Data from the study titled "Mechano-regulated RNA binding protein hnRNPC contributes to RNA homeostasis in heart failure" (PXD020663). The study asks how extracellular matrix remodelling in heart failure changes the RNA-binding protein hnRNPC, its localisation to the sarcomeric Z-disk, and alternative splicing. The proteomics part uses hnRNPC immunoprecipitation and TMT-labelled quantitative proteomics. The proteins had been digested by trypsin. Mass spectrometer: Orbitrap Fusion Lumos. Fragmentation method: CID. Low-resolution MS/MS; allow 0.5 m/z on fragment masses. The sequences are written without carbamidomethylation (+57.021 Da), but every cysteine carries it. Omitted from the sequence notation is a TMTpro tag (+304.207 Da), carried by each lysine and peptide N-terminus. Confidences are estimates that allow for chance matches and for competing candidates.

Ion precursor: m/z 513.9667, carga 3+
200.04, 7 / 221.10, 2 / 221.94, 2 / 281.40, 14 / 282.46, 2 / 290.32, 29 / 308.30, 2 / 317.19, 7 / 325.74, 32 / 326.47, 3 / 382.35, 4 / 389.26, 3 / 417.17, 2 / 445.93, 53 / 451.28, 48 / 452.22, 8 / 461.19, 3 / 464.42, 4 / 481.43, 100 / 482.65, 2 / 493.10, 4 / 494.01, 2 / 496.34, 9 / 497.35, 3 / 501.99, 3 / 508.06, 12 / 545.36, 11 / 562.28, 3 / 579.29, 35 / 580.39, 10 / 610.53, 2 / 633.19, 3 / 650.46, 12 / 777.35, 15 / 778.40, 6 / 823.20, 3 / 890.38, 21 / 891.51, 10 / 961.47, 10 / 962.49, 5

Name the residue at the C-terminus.
The residue is lysine (K).

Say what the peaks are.
290.32  y2++
325.74  y3++
382.35  y4++
389.26  b4++
445.93  b5++
451.28  y1
452.22  y1 iso1
481.43  b6++
508.06  prec-H2O+++
545.36  b7++
579.29  y2
580.39  y2 iso1
650.46  y3
777.35  b4
778.40  b4 iso1
890.38  b5
891.51  b5 iso1
961.47  b6
962.49  b6 iso1

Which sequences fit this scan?
LDDEIAQK
Reliability: confident
Runners-up: nothing close

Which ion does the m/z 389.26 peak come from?
Ion: b4++. m/z: 389.26. Corresponds to the first 4 residues (LDDE), charge 2+.